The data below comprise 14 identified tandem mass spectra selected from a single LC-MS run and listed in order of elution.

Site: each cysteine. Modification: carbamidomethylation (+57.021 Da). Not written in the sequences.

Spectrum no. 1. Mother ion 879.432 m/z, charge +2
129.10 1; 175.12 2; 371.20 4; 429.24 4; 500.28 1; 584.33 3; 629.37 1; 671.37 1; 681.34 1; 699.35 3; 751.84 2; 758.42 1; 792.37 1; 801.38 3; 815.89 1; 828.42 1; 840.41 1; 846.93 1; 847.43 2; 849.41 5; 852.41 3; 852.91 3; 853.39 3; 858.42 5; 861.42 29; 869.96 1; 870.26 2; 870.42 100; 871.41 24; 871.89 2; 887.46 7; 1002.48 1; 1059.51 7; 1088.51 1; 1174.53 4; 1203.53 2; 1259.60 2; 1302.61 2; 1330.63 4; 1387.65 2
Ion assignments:
175.12  y1
371.20  b3
584.33  b5
629.37  y5
681.34  b6-18
699.35  b6
751.84  y13^2
758.42  y6
792.37  b14^2
853.39  b8-18
870.42  p-18^2
887.46  y7
1002.48  y8
1059.51  y9
1174.53  y10
1330.63  y11
1387.65  y12
Sequence: VRDGRDGDEELNQVR 99%
PTMs: none
Formula: C69H116N26O28
Probably co-isolated: KAEKVDMEAAGEAPANK (2+, m/z 879.94): y4 429.24, y5 500.28, b6 671.37, y9 828.42, y12 1203.53, b12 1259.60

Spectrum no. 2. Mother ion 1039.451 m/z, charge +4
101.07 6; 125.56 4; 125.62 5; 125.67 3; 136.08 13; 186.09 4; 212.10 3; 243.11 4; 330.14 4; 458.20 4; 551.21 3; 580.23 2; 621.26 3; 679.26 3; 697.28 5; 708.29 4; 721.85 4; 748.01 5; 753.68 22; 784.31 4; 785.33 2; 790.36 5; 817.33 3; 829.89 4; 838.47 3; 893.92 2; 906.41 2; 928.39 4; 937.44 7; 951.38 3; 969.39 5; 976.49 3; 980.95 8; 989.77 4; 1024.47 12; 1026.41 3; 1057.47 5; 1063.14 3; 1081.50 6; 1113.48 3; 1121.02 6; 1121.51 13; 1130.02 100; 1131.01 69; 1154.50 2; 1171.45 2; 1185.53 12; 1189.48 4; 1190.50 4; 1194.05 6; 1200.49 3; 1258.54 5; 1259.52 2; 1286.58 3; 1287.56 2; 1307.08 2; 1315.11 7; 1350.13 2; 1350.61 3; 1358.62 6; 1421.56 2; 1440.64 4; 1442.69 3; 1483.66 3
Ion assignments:
101.07  immonium Q
136.08  immonium Y
186.09  GQ internal
212.10  PN internal
243.11  GQG internal
330.14  SGQG internal
551.21  b6-18
679.26  b7-18
697.28  b7
721.85  y13^2
753.68  y21^3
784.31  b8
829.89  y15^2
838.47  y7
893.92  y16^2
937.44  y17^2
951.38  b10-18
969.39  b10
980.95  y18^2
1024.47  y19^2
1026.41  b11
1081.50  y20^2
1121.02  y21-18^2
1121.51  y21-17^2
1130.02  y21^2
1171.45  b12-18
1185.53  y22-17^2
1189.48  b12
1194.05  y22^2
1286.58  y24^2
1315.11  y25^2
1358.62  y26^2
1421.56  b14-18
1442.69  y13
1483.66  y28^2
Sequence: SSSGSYQSGQGYSYSGGQQPNSSSQTDEGTTSEGNNIHRK 90%
PTMs: none
Formula: C166H252N54O72
Source protein: DUF4834 family protein (DWX27_11495, A0A3E4KT34)
Residues: 39-78

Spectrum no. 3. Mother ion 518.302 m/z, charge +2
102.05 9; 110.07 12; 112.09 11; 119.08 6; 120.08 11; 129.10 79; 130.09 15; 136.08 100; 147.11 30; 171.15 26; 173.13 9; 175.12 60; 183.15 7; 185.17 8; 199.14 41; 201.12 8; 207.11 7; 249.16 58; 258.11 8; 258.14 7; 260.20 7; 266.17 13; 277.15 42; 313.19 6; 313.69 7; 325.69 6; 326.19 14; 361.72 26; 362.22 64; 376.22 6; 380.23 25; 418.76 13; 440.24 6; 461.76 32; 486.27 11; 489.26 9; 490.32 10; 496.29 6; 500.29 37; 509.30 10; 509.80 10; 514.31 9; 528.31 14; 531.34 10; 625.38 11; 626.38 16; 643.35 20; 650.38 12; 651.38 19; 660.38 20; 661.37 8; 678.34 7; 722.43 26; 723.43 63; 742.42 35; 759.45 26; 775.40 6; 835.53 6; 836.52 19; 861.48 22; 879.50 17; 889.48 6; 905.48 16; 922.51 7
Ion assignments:
102.05  immonium E
112.09  immonium R-17
136.08  immonium Y
173.13  TV-28 internal
175.12  y1
201.12  TV internal
249.16  a2
266.17  y4^2
277.15  b2
376.22  b3
380.23  y6^2
461.76  y7^2
486.27  ETVR internal
509.30  p-18^2
514.31  y4-17
531.34  y4
643.35  y5-17
660.38  y5
742.42  y6-17
759.45  y6
861.48  b7
905.48  y7-17
922.51  y7
Sequence: LYVETVRR 99%
PTMs: none
Formula: C46H78N14O13

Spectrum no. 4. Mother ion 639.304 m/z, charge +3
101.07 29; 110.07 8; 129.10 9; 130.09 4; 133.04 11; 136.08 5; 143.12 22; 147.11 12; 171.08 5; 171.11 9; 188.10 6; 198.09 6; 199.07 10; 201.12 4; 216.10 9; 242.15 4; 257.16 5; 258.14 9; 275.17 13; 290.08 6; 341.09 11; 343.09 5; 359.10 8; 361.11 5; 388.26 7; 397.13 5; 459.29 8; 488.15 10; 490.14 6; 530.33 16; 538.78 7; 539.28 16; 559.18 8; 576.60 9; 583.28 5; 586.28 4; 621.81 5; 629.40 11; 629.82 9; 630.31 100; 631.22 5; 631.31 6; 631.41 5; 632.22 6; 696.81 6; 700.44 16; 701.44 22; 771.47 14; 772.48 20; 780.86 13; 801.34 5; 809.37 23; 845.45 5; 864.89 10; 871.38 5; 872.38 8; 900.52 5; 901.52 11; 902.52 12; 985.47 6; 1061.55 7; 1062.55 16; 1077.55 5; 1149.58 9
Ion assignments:
101.07  immonium Q
110.07  immonium H
129.10  y1-18
130.09  y1-17
133.04  immonium C(cam)
136.08  immonium Y
143.12  a2
147.11  y1
171.11  b2
201.12  y2-17
586.28  y5
696.81  y12^2
780.86  y14^2
809.37  y15^2
864.89  y16-17^2
Sequence: GLQGPADGDYDKLHACAK 90%
PTMs: only the fixed ones
Formula: C81H126N24O28S
Probably co-isolated: QSCEAAVAAIQK (2+, m/z 638.32): b2 216.10, y2 275.17, y3 388.26, y4 459.29, y5 530.33, y6 629.40, y7 700.44, y8 771.47, y9 900.52

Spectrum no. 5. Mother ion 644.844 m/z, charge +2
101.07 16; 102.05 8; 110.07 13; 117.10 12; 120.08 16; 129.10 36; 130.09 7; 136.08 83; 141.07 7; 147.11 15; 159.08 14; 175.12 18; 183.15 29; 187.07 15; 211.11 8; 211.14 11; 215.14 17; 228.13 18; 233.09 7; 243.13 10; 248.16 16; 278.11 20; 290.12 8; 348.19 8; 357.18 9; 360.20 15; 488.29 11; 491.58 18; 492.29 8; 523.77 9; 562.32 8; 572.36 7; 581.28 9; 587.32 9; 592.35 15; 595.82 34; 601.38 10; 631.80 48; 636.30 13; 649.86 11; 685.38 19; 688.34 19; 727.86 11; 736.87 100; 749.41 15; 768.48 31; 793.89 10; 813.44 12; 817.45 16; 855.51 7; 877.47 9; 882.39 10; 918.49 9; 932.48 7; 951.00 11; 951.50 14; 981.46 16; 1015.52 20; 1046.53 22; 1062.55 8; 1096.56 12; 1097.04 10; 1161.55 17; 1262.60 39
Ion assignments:
101.07  immonium Q
102.05  immonium E
129.10  y1-18
130.09  y1-17
147.11  y1
215.14  a2
243.13  b2
348.19  y3
562.32  y5
918.49  y8
Sequence: LEQDLQTLSNK 90%
PTMs: none
Formula: C54H93N15O21

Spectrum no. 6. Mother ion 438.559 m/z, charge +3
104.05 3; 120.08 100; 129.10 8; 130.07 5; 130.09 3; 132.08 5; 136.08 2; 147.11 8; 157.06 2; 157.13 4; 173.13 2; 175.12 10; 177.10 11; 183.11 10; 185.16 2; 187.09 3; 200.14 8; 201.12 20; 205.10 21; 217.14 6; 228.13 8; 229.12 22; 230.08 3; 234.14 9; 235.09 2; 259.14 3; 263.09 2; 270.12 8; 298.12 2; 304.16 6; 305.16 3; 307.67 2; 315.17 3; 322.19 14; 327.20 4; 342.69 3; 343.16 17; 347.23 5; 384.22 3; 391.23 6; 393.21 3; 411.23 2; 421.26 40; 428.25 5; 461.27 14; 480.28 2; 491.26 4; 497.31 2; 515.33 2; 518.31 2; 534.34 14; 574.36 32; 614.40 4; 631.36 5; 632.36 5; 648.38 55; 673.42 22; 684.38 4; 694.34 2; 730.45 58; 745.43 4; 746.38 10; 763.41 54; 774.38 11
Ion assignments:
120.08  immonium F
129.10  y1-18
130.09  y1-17
147.11  y1
298.12  b2-18
342.69  y6^2
391.23  y3
491.26  y9-17^2
684.38  y6
Sequence: EWNSIGHVPFK 90%
PTMs: none
Formula: C62H88N16O16
Probably co-isolated: FGVINISK (2+, m/z 439.26): b2 205.10, y2 234.14, b3 304.16, y3 347.23, y4 461.27, y5 574.36, y6 673.42, y7 730.45

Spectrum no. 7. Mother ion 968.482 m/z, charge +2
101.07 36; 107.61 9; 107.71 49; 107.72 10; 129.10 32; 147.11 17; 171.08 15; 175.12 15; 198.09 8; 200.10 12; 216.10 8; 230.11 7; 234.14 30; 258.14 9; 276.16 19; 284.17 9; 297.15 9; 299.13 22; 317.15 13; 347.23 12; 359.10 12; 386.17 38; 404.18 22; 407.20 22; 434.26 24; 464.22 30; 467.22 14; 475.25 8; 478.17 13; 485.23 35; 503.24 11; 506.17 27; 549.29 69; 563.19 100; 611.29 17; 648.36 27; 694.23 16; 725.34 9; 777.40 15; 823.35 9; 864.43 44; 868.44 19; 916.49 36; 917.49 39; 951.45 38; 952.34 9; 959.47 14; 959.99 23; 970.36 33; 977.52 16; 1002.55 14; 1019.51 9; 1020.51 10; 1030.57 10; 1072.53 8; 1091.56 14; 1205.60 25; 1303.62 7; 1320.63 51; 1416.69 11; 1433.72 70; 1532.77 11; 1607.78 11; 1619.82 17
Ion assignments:
101.07  immonium Q
129.10  y1-18
147.11  y1
171.08  b2-18
234.14  y2
299.13  b3-18
317.15  b3
347.23  y3
386.17  b4-18
404.18  b4
434.26  y4
475.25  a5
485.23  b5-18
503.24  b5
959.47  p-17^2
1072.53  b10
Sequence: STQSVLDNNLSEVNSISK at M+1 90%
PTMs: none
Formula: C79H135N23O33

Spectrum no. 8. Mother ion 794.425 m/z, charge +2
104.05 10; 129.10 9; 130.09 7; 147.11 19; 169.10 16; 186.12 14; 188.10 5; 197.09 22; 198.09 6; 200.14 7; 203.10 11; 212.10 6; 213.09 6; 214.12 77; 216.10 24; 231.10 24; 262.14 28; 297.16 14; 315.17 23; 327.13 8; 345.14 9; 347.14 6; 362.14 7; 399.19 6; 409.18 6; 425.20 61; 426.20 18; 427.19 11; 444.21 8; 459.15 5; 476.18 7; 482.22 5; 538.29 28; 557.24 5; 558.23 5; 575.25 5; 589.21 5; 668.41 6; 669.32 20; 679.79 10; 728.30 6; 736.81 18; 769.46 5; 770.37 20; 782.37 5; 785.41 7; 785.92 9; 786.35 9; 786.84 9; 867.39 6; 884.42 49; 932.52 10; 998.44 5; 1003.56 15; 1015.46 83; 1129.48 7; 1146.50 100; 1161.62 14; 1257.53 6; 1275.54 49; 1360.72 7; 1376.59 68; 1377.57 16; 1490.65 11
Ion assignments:
200.14  a2
668.41  y6
769.46  y7
785.41  p-18^2
785.92  p-17^2
932.52  y8
1003.56  y9
1360.72  y12
Sequence: QVEEVAYTPVISPR 90%
PTMs: none
Formula: C71H114N18O23
Probably co-isolated: VNTEMMNTMIYDK (2+, m/z 795.35): y1 147.11, b2 214.12, y2 262.14, b3 315.17, y3 425.20, y4 538.29, b5 575.25, y7 884.42, y8 1015.46, y9 1146.50, y10 1275.54, y11 1376.59

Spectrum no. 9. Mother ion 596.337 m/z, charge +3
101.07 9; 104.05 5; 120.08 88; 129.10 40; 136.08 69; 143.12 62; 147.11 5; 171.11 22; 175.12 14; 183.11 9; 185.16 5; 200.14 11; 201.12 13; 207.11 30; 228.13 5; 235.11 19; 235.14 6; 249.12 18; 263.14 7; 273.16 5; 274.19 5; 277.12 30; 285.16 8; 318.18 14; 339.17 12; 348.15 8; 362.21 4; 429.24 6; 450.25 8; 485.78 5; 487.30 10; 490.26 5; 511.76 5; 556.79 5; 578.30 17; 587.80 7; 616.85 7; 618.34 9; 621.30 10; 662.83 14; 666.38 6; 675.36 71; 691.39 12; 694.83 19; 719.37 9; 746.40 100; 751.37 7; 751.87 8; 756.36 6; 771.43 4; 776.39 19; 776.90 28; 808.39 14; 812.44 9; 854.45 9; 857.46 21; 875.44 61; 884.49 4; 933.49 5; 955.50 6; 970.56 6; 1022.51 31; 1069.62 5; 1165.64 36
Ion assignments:
101.07  immonium Q
129.10  y1-18
136.08  immonium Y
147.11  y1
201.12  a2
339.17  b3-18
429.24  y8^2
485.78  y9^2
616.85  y11^2
666.38  y12^2
771.43  y14-17^2
812.44  b15-17^2
857.46  y8
970.56  y9
1069.62  y10
Sequence: EVQVVYVLPDKALGEK 90%
PTMs: none
Formula: C82H135N19O25
Probably co-isolated: GLFEAGMNVVR (2+, m/z 596.81): b2 171.11, y1 175.12, y2 274.19, b3 318.18, y4 487.30, y5 618.34, y6 675.36, y7 746.40, y8 875.44, y9 1022.51

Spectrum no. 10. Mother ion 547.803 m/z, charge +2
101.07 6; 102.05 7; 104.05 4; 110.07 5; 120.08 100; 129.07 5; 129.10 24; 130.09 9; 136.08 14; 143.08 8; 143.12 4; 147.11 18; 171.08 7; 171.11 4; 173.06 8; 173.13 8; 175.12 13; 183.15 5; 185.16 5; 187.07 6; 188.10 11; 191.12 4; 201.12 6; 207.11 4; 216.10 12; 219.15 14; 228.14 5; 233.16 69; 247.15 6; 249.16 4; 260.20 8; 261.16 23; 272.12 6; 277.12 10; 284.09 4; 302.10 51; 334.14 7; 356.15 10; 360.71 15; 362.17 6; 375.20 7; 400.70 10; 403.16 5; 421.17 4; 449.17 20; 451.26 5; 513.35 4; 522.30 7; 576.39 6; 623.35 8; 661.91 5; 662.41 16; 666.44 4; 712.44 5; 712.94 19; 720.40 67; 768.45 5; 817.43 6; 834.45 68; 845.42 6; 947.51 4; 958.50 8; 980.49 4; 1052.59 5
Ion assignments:
120.08  immonium F
136.08  immonium Y
175.12  y1
228.14  IN internal
233.16  a2
261.16  b2
360.71  y6^2
375.20  b3
451.26  y3
522.30  y4
623.35  y5
720.40  y6
834.45  y7
Sequence: FINPTAYLR 99%
PTMs: none
Formula: C52H79N13O13

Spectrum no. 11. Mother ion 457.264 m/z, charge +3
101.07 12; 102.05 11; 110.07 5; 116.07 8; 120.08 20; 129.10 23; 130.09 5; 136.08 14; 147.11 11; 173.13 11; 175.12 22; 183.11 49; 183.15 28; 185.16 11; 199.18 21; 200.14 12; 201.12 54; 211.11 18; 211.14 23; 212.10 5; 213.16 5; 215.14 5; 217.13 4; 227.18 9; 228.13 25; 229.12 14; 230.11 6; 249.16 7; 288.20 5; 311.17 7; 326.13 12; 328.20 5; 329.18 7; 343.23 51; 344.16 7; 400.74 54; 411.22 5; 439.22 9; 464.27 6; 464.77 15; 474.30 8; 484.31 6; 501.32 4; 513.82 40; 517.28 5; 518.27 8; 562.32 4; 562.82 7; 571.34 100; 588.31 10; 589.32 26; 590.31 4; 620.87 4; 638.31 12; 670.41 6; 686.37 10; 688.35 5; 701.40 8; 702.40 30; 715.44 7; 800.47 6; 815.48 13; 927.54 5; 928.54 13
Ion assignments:
102.05  a1
175.12  y1
199.18  LL-28 internal
201.12  a2
211.11  b2-18
227.18  LL internal
229.12  b2
326.13  b3-18
343.23  y6^2
400.74  y7^2
501.32  y4
513.82  y9^2
571.34  y10^2
620.87  y11^2
800.47  y7
Sequence: EVDLLDAIAVRR 99%
PTMs: none
Formula: C59H104N18O19
Source protein: GDP-L-fucose synthase (fcl, A0A6N2RPF8)
Residues: 40-51

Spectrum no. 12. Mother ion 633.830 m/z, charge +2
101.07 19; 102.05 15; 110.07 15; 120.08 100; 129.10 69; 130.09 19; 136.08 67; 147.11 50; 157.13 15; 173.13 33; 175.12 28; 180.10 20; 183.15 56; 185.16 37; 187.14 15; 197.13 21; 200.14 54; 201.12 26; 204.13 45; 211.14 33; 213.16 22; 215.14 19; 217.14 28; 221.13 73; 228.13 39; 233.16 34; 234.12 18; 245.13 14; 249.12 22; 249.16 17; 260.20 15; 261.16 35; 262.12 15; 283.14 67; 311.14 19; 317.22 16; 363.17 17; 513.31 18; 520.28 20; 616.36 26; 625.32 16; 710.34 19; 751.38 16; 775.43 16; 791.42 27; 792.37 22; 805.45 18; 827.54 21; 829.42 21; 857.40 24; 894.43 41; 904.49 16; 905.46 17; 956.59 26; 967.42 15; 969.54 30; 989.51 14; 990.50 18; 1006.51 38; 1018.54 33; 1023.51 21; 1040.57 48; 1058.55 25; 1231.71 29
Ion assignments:
120.08  immonium F
129.10  y1-18
130.09  y1-17
147.11  y1
221.13  a2
249.12  b2
363.17  b3
625.32  p-17^2
791.42  y7
904.49  y8
1018.54  y9
Sequence: TFNLSDIDLTK 90%
PTMs: none
Formula: C56H91N13O20
Source protein: arsenite-transporting ATPase (arsA, A0AAQ0LP24)
Residues: 3-13

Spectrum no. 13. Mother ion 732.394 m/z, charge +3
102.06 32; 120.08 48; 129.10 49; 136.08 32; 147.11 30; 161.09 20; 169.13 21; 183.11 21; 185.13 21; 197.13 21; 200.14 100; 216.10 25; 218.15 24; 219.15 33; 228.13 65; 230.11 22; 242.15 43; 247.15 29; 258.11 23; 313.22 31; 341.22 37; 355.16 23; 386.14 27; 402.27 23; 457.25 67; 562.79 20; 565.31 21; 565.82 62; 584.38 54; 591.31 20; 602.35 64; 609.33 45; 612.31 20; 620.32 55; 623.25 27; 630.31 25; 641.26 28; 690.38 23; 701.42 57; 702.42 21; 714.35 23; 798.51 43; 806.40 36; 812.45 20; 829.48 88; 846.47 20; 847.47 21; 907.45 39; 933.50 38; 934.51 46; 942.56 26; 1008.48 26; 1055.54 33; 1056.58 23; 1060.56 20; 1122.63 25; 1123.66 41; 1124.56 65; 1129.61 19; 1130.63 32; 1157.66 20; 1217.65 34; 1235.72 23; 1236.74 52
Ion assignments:
102.06  immonium E
120.08  immonium F
129.10  y1-18
147.11  y1
161.09  a2
200.14  y2-18
218.15  y2
258.11  b3-18
313.22  y3-18
341.22  IQV internal
402.27  y4
602.35  y6
630.31  b7-18
701.42  y7
812.45  y8-17
829.48  y8
942.56  y9
1157.66  y11
Sequence: TSSTGTIFGSVTNIQVAEALAK 90%
PTMs: none
Formula: C95H159N25O34
Source protein: Large ribosomal subunit protein bL9 (rplI, A6LIX9)
Residues: 83-104
Probably co-isolated: FVSPVSGVVTSVER (2+, m/z 731.90): b2 247.15, y5 591.31, y6 690.38, y8 846.47, y9 933.50, b11 1060.56

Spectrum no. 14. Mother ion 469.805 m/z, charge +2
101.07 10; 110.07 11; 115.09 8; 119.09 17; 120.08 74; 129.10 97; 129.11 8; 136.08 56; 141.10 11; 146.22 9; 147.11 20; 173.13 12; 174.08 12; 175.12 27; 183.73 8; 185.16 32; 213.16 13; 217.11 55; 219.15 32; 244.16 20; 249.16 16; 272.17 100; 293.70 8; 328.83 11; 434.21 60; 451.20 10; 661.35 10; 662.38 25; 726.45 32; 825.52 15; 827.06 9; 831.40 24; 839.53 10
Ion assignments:
175.12  y1
185.16  a2
213.16  b2
726.45  y6
825.52  y7
Sequence: LVDIPLIR 90%
PTMs: none
Formula: C44H79N11O11

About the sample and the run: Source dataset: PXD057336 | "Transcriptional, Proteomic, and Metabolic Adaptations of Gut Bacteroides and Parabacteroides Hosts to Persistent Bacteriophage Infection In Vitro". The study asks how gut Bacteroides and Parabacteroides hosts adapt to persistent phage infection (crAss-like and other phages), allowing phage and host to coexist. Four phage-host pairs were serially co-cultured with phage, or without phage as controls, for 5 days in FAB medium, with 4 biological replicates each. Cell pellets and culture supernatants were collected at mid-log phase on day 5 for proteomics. Protease used: trypsin. Fragmentation by HCD; spectra measured on Orbitrap Exploris 480.